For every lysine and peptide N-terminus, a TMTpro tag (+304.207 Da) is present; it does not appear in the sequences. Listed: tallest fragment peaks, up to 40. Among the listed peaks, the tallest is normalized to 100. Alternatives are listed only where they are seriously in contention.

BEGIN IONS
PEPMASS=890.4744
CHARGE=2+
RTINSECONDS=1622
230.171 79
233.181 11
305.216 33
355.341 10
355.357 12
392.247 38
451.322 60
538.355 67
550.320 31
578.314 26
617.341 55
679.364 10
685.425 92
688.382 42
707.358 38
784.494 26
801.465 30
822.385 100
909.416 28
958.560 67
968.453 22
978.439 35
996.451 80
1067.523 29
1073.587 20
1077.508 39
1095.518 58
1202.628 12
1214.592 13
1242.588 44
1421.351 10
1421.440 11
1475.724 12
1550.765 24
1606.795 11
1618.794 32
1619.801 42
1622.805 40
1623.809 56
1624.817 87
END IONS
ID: SGEEDSSVFSK
Estimated confidence: very strong
Chemical formula: C64[13C]14H124N14[15N]4O28
Error: +8.9 ppm
Matched intensity: 63%
Bonds covered: 9 of 10
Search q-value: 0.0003
Organism: Mus musculus
Precursor neutral mass: 1778.934 Da
Order not shown by the fragments: G2-E3
Assigned peaks: y1 (451.322) | y2 (538.355) | y3 (685.425) | y4 (784.494) | y6 (958.560) | y7 (1073.587) | y8 (1202.628) | b1 (392.247) | b3 (578.314) | b4 (707.358) | b5 (822.385) | b6 (909.416) | b7 (996.451) | b8 (1095.518) | b9 (1242.588) | b7-H2O (978.439) | b8-H2O (1077.508) | a3 (550.320) | a4 (679.364) | a7 (968.453) | a8 (1067.523) | a9 (1214.592) | intact tag (305.216)

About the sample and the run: Species sampled: Mus musculus. Sample conditions: run type: fraction series; material: white adipose tissue; fraction: basic pH reverse phase fraction 19. The digesting enzyme was trypsin. Data were collected with HCD fragmentation on Q Exactive HF.